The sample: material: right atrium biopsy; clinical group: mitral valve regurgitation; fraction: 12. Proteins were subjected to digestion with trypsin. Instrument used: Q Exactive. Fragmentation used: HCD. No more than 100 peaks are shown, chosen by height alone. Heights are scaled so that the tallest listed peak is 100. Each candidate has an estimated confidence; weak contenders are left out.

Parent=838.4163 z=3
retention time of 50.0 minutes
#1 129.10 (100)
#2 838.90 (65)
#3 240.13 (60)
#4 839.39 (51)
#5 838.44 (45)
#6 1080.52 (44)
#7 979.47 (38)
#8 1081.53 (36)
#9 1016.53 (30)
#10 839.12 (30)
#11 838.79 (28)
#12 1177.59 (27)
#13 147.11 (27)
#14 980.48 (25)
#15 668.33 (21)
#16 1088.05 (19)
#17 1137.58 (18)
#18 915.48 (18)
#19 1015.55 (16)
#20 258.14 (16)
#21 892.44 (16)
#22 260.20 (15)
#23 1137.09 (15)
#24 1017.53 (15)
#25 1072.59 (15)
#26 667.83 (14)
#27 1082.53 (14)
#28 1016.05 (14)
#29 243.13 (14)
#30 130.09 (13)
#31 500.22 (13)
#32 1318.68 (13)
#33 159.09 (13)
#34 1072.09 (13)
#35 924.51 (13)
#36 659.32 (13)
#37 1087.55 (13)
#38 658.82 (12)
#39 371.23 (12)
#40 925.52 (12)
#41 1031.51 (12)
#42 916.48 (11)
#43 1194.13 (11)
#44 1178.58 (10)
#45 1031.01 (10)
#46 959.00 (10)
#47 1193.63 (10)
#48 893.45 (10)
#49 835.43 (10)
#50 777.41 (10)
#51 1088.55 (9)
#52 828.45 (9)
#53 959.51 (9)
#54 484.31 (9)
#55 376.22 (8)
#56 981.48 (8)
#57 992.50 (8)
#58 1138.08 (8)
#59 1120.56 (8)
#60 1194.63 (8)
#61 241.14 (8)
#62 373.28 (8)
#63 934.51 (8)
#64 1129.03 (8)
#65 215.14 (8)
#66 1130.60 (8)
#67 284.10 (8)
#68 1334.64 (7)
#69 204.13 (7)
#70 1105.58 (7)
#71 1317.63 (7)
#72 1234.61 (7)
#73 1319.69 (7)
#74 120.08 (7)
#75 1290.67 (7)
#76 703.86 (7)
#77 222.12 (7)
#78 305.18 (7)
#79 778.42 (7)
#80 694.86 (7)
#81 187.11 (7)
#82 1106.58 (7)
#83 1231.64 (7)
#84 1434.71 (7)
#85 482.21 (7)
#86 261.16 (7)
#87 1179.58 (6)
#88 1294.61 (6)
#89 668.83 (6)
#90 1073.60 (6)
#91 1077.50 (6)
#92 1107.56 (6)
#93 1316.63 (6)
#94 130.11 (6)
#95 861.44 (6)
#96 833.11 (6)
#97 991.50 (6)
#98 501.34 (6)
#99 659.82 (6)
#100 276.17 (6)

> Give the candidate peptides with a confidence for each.
EKSEFKLELDDVTSN(+0.98)M(+15.99)EQIIK, probability 99%

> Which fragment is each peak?
120.08 (Imm-F), 129.10 (y(1)-H2O), 130.09 (y(1)-NH3), 130.11 (y(1)-H2O iso1), 147.11 (y(1)), 240.13 (b(2)-H2O), 241.14 (b(2)-H2O iso1), 258.14 (b(2)), 260.20 (y(2)), 371.23 (internal KLE), 373.28 (y(3)), 484.31 (y(4)-NH3), 501.34 (y(4)), 658.82 (b(11)-H2O(2+)), 659.32 (b(11)-H2O(2+) iso1), 659.82 (b(11)-H2O(2+) iso2), 667.83 (b(11)(2+)), 668.33 (b(11)(2+) iso1), 668.83 (b(11)(2+) iso2), 777.41 (y(6)), 778.42 (y(6) iso1), 892.44 (y(7)), 893.45 (y(7) iso1), 915.48 (y(8)-CH4SO), 916.48 (y(8)-CH4SO iso1), 979.47 (y(8)), 980.48 (y(8) iso1), 981.48 (y(8) iso2), 991.50 (b(8)), 1016.53 (y(9)-CH4SO), 1017.53 (y(9)-CH4SO iso1), 1080.52 (y(9)), 1081.53 (y(9) iso1), 1082.53 (y(9) iso2), 1294.61 (y(11)), 1316.63 (b(11)-H2O), 1317.63 (b(11)-H2O iso1), 1334.64 (b(11))

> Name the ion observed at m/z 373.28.
Peak m/z 373.28 -> y(3): the last 3 residues (IIK), charge 1+.

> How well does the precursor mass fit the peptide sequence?
Error in ppm: +0.6 (calculated m/z 838.4158).